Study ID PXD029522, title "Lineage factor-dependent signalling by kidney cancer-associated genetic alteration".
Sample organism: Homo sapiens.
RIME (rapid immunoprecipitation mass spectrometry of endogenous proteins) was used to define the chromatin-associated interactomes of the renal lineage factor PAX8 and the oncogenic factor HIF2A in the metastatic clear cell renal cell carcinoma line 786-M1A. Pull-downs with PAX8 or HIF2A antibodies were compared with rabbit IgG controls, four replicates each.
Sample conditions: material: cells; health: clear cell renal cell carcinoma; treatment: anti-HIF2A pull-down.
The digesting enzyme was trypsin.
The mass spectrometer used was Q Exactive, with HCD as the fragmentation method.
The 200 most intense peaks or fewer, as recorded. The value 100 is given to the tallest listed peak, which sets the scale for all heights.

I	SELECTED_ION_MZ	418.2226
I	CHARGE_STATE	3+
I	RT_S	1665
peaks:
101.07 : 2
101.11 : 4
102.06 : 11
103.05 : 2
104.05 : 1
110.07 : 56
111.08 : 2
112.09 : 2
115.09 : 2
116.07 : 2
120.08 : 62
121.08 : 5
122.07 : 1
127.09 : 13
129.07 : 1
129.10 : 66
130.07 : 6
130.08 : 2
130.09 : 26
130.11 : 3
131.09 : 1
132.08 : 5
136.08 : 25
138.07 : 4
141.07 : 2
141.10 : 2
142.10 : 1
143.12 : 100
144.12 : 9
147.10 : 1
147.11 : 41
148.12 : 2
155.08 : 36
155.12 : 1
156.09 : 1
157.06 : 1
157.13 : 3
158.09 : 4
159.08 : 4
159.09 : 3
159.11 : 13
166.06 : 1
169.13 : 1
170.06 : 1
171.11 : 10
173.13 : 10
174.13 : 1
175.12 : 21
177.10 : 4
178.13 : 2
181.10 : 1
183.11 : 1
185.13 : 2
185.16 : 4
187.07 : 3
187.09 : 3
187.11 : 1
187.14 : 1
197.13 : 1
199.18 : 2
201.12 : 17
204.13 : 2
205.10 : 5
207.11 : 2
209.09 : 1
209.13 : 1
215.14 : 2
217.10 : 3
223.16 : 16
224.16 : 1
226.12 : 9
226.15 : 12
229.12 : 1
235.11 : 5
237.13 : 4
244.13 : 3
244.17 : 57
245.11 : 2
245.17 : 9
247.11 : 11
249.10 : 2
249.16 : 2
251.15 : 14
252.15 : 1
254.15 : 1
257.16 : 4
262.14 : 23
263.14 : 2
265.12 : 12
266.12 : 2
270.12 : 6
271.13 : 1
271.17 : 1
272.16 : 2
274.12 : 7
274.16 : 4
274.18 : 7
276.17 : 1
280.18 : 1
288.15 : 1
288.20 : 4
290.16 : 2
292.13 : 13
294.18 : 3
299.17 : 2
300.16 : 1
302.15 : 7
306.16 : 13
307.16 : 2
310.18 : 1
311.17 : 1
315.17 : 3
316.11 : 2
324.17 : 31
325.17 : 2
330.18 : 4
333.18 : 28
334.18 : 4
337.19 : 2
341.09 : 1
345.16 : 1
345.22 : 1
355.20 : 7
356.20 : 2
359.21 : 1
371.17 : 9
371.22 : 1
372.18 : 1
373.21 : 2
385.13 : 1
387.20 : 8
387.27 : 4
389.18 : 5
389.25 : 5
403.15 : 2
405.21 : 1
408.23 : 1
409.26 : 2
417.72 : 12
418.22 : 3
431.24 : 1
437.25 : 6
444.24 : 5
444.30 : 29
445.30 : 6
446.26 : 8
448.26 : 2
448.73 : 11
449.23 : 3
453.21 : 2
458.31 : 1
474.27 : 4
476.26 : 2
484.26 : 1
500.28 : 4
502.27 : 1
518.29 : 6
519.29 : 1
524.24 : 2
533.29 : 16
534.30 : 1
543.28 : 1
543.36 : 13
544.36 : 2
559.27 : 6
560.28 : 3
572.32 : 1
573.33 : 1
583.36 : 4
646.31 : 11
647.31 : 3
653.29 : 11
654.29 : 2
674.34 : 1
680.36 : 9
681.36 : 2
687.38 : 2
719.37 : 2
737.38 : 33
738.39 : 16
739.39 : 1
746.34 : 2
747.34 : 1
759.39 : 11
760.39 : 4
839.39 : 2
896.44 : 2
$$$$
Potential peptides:
- GISVHISN[Deamidated]AEPK	0.99
Modified residues: deamidation on N8
Theoretical neutral mass: 1251.6459 Da
Mass error: +0.0 ppm
Share of listed intensity explained: 41%
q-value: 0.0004
Protein's organism: Homo sapiens
Measured neutral mass: 1251.646 Da
Residues the ladder does not order: G1-I2, S3-V4
Peaks accounted for: [(101.11, "immonium K"), (102.06, "immonium E"), (110.07, "immonium H"), (111.08, "immonium H iso1"), (129.10, "y1-18"), (130.09, "y1-17"), (131.09, "y1-17 iso1"), (143.12, "a2"), (144.12, "a2 iso1"), (147.11, "y1"), (148.12, "y1 iso1"), (171.11, "b2"), (187.11, "y3^2"), (226.15, "y2-18"), (244.17, "y2"), (245.17, "y2 iso1"), (306.16, "int. SVH-18"), (307.16, "int. SVH-18 iso1"), (316.11, "int. N[Deamidated]AE"), (324.17, "int. SVH"), (325.17, "int. SVH iso1"), (355.20, "y3-18"), (356.20, "y3-18 iso1"), (405.21, "b8^2"), (418.22, "prec^3"), (437.25, "int. ISVH"), (444.24, "y4"), (448.73, "y8^2"), (449.23, "y8^2 iso1"), (453.21, "int. HISN[Deamidated]"), (476.26, "b5-18"), (559.27, "y5"), (560.28, "y5 iso1"), (646.31, "y6"), (647.31, "y6 iso1"), (759.39, "y7"), (760.39, "y7 iso1")]